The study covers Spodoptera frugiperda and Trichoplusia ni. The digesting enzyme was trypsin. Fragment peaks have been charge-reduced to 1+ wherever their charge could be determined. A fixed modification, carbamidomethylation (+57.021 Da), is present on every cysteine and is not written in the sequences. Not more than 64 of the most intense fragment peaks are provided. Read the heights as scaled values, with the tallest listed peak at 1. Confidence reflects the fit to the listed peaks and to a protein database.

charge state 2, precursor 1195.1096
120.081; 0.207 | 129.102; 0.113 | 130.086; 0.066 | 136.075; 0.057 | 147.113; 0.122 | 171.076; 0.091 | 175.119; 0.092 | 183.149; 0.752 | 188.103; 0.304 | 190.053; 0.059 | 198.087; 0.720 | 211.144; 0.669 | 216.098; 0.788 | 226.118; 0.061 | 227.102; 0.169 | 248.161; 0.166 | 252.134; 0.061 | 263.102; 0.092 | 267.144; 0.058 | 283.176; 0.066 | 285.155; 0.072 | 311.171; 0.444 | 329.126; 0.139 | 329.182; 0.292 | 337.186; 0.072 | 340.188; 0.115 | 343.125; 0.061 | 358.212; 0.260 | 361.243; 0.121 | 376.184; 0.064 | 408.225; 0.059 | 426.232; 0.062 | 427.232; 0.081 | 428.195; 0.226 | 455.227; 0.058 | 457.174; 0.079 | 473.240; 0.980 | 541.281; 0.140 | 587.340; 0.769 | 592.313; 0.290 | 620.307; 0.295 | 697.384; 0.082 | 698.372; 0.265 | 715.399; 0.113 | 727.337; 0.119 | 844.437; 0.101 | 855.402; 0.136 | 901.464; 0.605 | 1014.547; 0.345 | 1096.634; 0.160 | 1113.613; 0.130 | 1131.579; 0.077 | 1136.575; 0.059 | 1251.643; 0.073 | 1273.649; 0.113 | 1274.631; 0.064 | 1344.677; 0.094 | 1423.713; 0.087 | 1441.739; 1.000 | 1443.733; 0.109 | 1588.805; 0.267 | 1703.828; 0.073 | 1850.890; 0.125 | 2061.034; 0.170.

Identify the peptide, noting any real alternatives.
- NTIPIFDFPACVIGEQPELTK: 99%

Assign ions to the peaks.
120.081,imm. F
129.102,y1-H2O
130.086,y1-NH3
147.113,y1
183.149,IP-CO internal
188.103,a2
198.087,b2-H2O
211.144,IP internal
216.098,b2
226.118,QP internal
227.102,PE internal
248.161,y2
263.102,FD internal
311.171,b3-H2O
329.126,PAC internal
329.182,b3
340.188,PEL internal
358.212,PIF internal
361.243,y3
376.184,IFD internal
408.225,b4-H2O
426.232,b4
428.195,PACV internal
473.240,PIFD internal
541.281,PACVI internal
587.340,y5
620.307,PIFDF internal
697.384,y6-H2O
698.372,y6-NH3
715.399,y6
844.437,y7
901.464,y8
1014.547,y9
1113.613,y10
1273.649,y11
1344.677,y12
1423.713,y13-H2O
1441.739,y13
1588.805,y14
1703.828,y15
1850.890,y16
2061.034,y18

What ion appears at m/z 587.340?
The identity of the m/z 587.340 peak is y5: the last 5 residues (PELTK), charge 1+.

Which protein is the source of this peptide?
SFRICE_001858 (SFRICE_001858, A0A2H1V7H1, Spodoptera frugiperda), residues 641 to 661 (not unique: other genes encoding it, 2).

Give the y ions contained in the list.
y1, y2, y3, y5, y6, y7, y8, y9, y10, y11, y12, y13, y14, y15, y16 and y18.